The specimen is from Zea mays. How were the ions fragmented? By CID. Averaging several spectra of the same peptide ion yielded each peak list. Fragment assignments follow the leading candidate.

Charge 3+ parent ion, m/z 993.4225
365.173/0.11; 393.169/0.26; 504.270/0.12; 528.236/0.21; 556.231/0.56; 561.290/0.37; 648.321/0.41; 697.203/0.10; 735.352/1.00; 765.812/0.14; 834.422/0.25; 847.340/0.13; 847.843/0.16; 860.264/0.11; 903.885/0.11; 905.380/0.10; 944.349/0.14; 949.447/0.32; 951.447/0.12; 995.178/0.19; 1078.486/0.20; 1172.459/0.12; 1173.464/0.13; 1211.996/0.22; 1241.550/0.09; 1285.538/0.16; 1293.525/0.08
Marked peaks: y4 at 504.27; y5 at 561.29; y6 at 648.32; y7 at 735.35; y8 at 834.42; y9 at 949.45; y10 at 1078.49; y11 at 1241.55; y13^2 at 765.81; y14^2 at 847.34; y15^2 at 903.89; y20^2 at 1212.00; y21^2 at 1293.53; b4 at 393.17; b5 at 556.23; b8 at 944.35; b10 at 1172.46; b11 at 1285.54; a4 at 365.17; a5 at 528.24; y14^2 13C at 847.84; b10 13C at 1173.46
Assignment: SAAYYPC[+57.0215]MDILYEC[+57.0215]YEDVSSGSEIR
Match probability: 99%
Formula: C128H188N30O46S3 | Theoretical neutral mass: 2977.2456 Da | Matched intensity: 90% | Stretches of unproven order: S1-Y4, P6-M8, D9-I10, E13-C14, S22-R25